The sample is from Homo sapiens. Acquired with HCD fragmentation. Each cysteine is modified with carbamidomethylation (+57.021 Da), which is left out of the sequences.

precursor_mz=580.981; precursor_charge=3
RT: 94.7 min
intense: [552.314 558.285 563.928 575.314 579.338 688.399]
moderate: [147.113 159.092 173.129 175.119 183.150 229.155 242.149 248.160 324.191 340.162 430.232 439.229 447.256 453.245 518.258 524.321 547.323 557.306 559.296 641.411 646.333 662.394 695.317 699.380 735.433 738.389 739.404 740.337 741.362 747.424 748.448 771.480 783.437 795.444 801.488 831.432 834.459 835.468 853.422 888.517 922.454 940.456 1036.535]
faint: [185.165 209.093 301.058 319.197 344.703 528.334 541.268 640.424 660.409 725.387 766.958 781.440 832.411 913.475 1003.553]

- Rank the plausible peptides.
  LPNQVWDSIIQQATK
P(correct): 99%

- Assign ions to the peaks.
  y6 at 688.40, y5 at 575.31, b5 at 552.31, y5-NH3 at 558.29, b8-H2O at 922.45, b7 at 853.42, b8 at 940.46, b4 at 453.25, internal PNQV at 439.23, y1 at 147.11, immonium W at 159.09, y7 at 801.49, internal IQ at 242.15, y4 at 447.26, internal PNQVWD at 740.34, b6 at 738.39, a5 at 524.32, internal PNQ at 340.16, y8 at 888.52, y4-NH3 at 430.23, a2 at 183.15, y5-H2O at 557.31, y2 at 248.16, y6^2 at 344.70, y3 at 319.20, y9 at 1003.55

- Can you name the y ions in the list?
  y1, y2, y3, y4, y5, y6, y7, y8 and y9.

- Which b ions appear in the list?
  b4, b5, b6, b7 and b8.

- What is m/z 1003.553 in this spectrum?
  Identity of m/z 1003.553: y9 - the last 9 residues (DSIIQQATK), charge 1+.